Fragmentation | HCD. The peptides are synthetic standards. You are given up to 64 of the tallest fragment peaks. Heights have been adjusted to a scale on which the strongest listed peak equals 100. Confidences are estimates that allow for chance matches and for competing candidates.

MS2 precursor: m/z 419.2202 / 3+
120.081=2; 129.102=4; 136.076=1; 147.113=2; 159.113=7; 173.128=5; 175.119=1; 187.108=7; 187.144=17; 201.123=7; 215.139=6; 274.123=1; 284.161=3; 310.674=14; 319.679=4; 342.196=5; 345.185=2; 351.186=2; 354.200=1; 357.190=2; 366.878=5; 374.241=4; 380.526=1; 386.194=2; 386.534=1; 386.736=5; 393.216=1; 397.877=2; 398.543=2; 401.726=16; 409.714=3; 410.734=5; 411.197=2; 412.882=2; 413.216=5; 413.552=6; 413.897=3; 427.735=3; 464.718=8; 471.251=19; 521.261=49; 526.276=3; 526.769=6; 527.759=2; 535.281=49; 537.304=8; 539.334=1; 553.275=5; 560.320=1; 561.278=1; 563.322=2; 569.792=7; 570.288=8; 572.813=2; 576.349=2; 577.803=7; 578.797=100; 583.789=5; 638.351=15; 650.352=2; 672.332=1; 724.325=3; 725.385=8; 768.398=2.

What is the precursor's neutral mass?
1254.639 Da. Working: subtract the proton mass 1.00728 from the m/z, then multiply by 3.

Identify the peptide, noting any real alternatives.
VSQSFTQRFR (high)

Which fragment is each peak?
120.081 (F immonium), 159.113 (a2), 175.119 (y1), 187.108 (b2), 354.200 (y5²⁺), 357.190 (y8³⁺), 413.216 (precursor-H2O³⁺), 413.552 (precursor-NH3³⁺), 427.735 (y6²⁺), 471.251 (y7²⁺), 526.276 (y8-H2O²⁺), 526.769 (y8-NH3²⁺), 535.281 (y8²⁺), 569.792 (y9-H2O²⁺), 570.288 (y9-NH3²⁺), 578.797 (y9²⁺)